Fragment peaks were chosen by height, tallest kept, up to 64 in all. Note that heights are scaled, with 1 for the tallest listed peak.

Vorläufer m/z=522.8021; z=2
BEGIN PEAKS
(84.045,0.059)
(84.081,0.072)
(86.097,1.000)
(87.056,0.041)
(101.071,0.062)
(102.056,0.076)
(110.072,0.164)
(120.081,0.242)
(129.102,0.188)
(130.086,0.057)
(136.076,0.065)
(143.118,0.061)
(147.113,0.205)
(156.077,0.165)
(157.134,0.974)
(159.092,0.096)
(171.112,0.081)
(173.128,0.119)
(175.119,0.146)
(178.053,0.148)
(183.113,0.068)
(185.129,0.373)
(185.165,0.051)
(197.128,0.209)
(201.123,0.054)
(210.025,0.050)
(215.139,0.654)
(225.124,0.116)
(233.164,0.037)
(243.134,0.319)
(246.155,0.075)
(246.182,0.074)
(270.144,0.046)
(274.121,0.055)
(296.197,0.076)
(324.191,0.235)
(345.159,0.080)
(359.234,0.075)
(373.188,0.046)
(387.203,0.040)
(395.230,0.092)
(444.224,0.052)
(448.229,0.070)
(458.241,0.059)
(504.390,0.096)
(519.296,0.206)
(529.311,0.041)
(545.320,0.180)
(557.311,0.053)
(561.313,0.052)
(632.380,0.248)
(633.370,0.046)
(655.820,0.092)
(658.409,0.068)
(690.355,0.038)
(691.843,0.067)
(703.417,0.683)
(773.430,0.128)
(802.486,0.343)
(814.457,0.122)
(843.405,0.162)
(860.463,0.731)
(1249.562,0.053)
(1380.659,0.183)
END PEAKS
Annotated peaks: 84.045: imm(E-H2O) | 84.081: imm(K-NH3) | 86.097: imm(L/I) | 102.056: a1 | 129.102: y1-H2O | 130.086: y1-NH3 | 143.118: int(VA-CO) | 147.113: y1 | 157.134: int(AL-CO) | 171.112: int(VA) | 185.129: int(AL) | 215.139: a2 | 225.124: b2-H2O | 243.134: b2 | 246.182: y2 | 274.121: int(LC[Carbamidomethyl]) | 324.191: b3-H2O | 345.159: int(ALC[Carbamidomethyl]) | 373.188: int(C[Carbamidomethyl]LV) | 387.203: int(LC[Carbamidomethyl]L) | 395.230: b4-H2O | 444.224: int(VALC[Carbamidomethyl]) | 458.241: int(ALC[Carbamidomethyl]L) | 519.296: y4 | 632.380: y5 | 703.417: y6 | 802.486: y7
Best hit: ELVALC[Carbamidomethyl]LVK
Posterior probability: 90%
Mods: carbamidomethylation on C6
Elemental formula: C47H85N11O13S
Theoretical neutral mass: 1043.6049 Da
Precursor error: -14.6 ppm
Share of listed intensity explained: 61%
Measured neutral mass: 1043.590 Da

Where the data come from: The sample analysed here came from Arabidopsis thaliana. The protease here was trypsin. The instrument in this experiment was Q Exactive HF. Where isotope peaks gave a fragment's charge, it was converted to its singly charged m/z.